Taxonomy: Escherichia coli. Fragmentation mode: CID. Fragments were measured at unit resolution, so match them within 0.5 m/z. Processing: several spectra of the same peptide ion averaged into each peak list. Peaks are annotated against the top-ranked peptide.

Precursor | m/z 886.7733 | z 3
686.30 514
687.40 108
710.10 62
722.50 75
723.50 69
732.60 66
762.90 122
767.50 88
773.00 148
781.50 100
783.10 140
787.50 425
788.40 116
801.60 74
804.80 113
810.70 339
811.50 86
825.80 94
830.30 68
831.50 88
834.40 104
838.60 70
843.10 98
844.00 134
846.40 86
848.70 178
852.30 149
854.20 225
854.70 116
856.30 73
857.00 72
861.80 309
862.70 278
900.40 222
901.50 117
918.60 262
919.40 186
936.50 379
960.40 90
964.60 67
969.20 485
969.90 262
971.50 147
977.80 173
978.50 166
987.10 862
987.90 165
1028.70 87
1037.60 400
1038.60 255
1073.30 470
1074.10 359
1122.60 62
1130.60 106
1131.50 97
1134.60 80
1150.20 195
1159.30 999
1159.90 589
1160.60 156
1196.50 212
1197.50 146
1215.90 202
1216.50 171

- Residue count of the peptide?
  25 residues in total.

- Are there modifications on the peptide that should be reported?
  No, none.

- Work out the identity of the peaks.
  y7 = 781.50 | y11 = 1196.50 | y14++ +RPD = 783.10 | y16++ +GT = 861.80 | y17++ +I = 918.60 | y18++ +T = 969.20 | y19++ +H = 1037.60 | y20++ +A = 1073.30 | y21++ +D = 1130.60 | y22++ +G = 1159.30 | y23++ +I = 1215.90 | b7 = 722.50 | b9 +TI = 936.50 | y11 13C = 1197.50

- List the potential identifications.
  NNIGDAHTIGTRPDNGMLSLGVSYR (99%)

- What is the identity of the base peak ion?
  Peak at m/z 1159.30, assigned y22++: the last 22 residues (GDAHTIGTRPDNGMLSLGVSYR), charge 2+.